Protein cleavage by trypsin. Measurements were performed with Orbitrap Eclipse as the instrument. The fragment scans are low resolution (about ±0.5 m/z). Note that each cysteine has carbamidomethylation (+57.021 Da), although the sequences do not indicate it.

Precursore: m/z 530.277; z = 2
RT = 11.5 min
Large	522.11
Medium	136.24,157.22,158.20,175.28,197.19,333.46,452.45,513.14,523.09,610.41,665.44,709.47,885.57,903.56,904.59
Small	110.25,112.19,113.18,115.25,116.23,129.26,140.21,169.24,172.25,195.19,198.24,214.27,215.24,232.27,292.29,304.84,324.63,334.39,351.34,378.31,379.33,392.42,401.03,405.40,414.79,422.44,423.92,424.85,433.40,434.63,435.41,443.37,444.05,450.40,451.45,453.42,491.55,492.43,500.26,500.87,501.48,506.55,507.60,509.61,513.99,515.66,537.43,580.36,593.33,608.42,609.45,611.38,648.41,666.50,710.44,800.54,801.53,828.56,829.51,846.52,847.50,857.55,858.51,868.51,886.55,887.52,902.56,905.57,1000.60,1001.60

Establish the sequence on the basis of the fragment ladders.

At charge 2+, a precursor m/z of 530.277 gives a neutral mass of 1058.539 Da.

In the y series, reading runs from the C-terminus and begins at water plus a proton (19.018):
y1 175.28: +156.26 = R
y? 610.41: +435.13 = a gap, not read here
y? 709.47: +99.06 = V
y? 846.52: +137.05 = H
y? 903.56: +57.04 = G
Last y ion to MH+: 155.99 = R

From the N-terminus, the b series, with one proton (1.007) as its origin:
b? 351.34: +350.33 = a gap, not read here
b? 450.40: +99.06 = V
b? 608.42: +158.02 = maybe A + S, or G + T; order not shown
b? 665.44: +57.02 = G
Remainder from the last b ion to MH+ minus water: 376.10 = a gap, not read here

From b 665.44, y 175.28 and the neutral mass: 219.83 = maybe G + Y; order not shown

Combined: RGHV[158.02 Da]G[219.83 Da]R. These steps give only the mass of each gap.

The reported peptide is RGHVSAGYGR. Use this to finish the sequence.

- SA: calculated 158.069, observed 158.02
- YG: calculated 220.085, observed 219.83
Total: 1058.537 Da calculated, 1058.539 Da from the precursor.

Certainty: secure, 99%
Fragment assignments: 903.56 -> y9; 175.28 -> y1; 610.41 -> y6; 904.59 -> y9 13C; 157.22 -> y1-H2O; 665.44 -> b7; 709.47 -> y7; 197.19 -> b2-NH3; 136.24 -> immonium Y; 846.52 -> y8; 423.92 -> y8++; 215.24 -> y2-NH3; 847.50 -> y8 13C; 450.40 -> b4; 800.54 -> a8; 611.38 -> y6 13C; 351.34 -> b3; 608.42 -> b6; 710.44 -> y7 13C; 110.25 -> immonium H; 666.50 -> b7 13C; 451.45 -> b4 13C; 609.45 -> b6 13C